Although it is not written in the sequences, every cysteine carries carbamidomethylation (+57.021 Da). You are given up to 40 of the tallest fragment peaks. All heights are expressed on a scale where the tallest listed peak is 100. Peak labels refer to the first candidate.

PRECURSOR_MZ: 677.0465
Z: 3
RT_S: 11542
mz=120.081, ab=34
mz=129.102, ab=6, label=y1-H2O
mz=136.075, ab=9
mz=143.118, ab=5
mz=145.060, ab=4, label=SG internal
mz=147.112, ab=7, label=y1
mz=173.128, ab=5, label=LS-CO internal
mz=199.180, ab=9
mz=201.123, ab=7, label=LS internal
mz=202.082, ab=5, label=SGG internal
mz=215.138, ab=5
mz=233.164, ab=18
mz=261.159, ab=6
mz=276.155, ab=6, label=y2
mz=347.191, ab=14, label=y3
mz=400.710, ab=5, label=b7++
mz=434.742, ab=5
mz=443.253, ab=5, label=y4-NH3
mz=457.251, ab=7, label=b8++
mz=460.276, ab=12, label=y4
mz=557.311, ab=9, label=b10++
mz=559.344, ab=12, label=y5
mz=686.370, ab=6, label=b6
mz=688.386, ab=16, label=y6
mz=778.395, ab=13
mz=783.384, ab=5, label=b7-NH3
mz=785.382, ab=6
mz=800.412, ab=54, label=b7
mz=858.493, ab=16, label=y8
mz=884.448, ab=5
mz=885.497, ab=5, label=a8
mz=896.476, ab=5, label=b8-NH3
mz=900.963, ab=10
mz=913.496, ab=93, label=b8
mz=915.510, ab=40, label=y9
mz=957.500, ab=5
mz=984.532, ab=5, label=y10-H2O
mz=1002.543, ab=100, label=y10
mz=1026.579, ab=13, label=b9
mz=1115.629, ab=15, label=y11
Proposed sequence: KLELSDNIISGGLEVLAEK with an M+1 precursor
Assignment confidence: high
Mods: none
Monoisotopic mass: 2027.1150 Da
Protein: Acidic leucine-rich nuclear phosphoprotein 32 family member E (ANP32E, Q9BTT0)
Location: 68-86
Species: Homo sapiens
Measured neutral mass: 2028.118 Da (M+1 peak)

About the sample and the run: The sample was prepared from Homo sapiens. Conditions of this sample: material: cells; strain: 143B.TK- and its rho0 derivative (mixed); method: SILAC labelling, Q Exactive; silac mix: rho0 cells versus parental 143B.TK- cells; fraction: pH 5. The proteins had been digested by trypsin. Spectra were acquired by HCD fragmentation.